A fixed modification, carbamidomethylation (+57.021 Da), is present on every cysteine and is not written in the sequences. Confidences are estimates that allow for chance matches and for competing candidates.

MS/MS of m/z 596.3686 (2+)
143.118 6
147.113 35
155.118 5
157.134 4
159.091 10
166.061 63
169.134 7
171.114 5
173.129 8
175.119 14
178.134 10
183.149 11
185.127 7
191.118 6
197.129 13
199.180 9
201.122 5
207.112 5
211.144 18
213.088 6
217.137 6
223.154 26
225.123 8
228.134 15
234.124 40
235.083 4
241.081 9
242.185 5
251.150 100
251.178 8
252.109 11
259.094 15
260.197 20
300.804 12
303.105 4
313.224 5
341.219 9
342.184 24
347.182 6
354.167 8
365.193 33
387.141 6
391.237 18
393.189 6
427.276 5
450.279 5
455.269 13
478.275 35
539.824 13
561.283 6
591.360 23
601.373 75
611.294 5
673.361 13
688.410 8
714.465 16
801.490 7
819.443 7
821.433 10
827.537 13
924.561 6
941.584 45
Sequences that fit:
1. IHNLIPIMLK, 99%
PTMs: none | Chemical formula: C56H98N14O12S | Theoretical neutral mass: 1190.7209 Da | Error: +1.4 ppm | Matched intensity: 62% | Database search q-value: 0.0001 | Protein match: Atypical kinase COQ8A, mitochondrial (Coq8a, Q5BJQ0) | Position in protein: 588-597 | Taxon: Rattus norvegicus | Neutral mass: 1190.723 Da | Residues the ladder does not order: none
Interpreted peaks: 251.150 -> b2, 601.373 -> y5, 941.584 -> y8, 478.275 -> b4, 147.113 -> y1, 365.193 -> b3, 223.154 -> a2, 342.184 -> int(PIM), 591.360 -> b5, 260.197 -> y2, 391.237 -> y3, 211.144 -> int(IP), 714.465 -> y6, 228.134 -> int(NL), 455.269 -> int(IPIM), 539.824 -> y9++, 827.537 -> y7, 252.109 -> int(HN), 183.149 -> int(IP-CO), 341.219 -> int(NLI), 688.410 -> b6, 801.490 -> b7, 347.182 -> b3-H2O, 924.561 -> y8-NH3, 242.185 -> y2-H2O, 450.279 -> a4

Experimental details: The biological material was derived from Rattus norvegicus. Sample conditions: strain: Sprague-Dawley; material: liver; treatment: none (standard diet alone); dose: 0 mg/kg body weight; medium: standard diet; time: 12 weeks. Enzymatic digestion was performed using trypsin. The peptide ions were fragmented by HCD; the mass spectrometer was Q Exactive.